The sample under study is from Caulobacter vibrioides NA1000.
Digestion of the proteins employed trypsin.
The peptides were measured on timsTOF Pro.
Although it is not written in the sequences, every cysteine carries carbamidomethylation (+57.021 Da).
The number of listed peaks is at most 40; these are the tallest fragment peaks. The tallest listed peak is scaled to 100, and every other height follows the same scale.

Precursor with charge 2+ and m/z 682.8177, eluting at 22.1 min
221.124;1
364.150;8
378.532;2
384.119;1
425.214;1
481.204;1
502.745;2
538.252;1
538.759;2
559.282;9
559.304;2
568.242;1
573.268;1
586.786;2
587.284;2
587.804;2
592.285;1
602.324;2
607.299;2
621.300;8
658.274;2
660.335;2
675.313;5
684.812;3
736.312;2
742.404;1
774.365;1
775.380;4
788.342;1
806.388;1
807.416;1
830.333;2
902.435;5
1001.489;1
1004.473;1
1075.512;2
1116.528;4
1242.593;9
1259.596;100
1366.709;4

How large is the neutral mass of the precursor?
(m/z − 1.00728) × 2 = 1363.621 Da.

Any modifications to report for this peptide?
No, there is none to report.

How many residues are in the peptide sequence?
Residue count: 12.

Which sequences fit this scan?
1) TFDVQNTPASER (prob. 90%)

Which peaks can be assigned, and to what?
559.282 (y5); 660.335 (y6); 774.365 (y7); 902.435 (y8); 1001.489 (y9); 1116.528 (y10); 364.150 (b3); 573.268 (b5-H2O); 788.342 (b7-H2O)

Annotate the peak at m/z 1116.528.
The ion y10 accounts for m/z 1116.528: the last 10 residues (DVQNTPASER), charge 1+.

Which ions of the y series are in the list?
y5, y6, y7, y8, y9 and y10.

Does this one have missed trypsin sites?
The peptide contains none.

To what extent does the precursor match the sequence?
Calculated m/z: 682.8257; error: -11.7 ppm.